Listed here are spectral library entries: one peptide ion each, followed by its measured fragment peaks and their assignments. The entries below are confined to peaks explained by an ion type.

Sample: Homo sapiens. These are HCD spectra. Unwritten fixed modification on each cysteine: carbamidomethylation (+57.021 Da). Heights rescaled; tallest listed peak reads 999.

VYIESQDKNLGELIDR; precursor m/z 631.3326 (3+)
-----
136.076 = 749 immonium Y
175.119 = 275 y1
215.139 = 110 int. IE-CO
216.097 = 32 int. SQ
235.145 = 999 a2
243.134 = 115 int. IE
244.131 = 39 int. DK
249.160 = 126 int. YI-CO
263.140 = 539 b2
273.120 = 38 y2-NH3
277.154 = 31 int. YI
290.147 = 80 y2
331.126 = 65 int. SQD
376.224 = 54 b3
403.230 = 138 y3
505.268 = 20 b4
516.316 = 250 y4
586.819 = 32 y10²⁺
642.336 = 77 y11-NH3²⁺
645.358 = 101 y5
685.855 = 74 y12-NH3²⁺
694.363 = 344 y12²⁺
702.382 = 567 y6
749.881 = 175 y13-H2O²⁺
750.377 = 198 y13-NH3²⁺
758.885 = 298 y13²⁺
759.386 = 332 y13²⁺+i
806.421 = 48 y14-H2O²⁺
806.918 = 121 y14-NH3²⁺
815.430 = 843 y14²⁺
888.448 = 37 y15-NH3²⁺
896.959 = 248 y15²⁺
929.506 = 228 y8
1057.604 = 86 y9
1077.527 = 55 b9
1172.626 = 97 y10
-----
How sure: 99%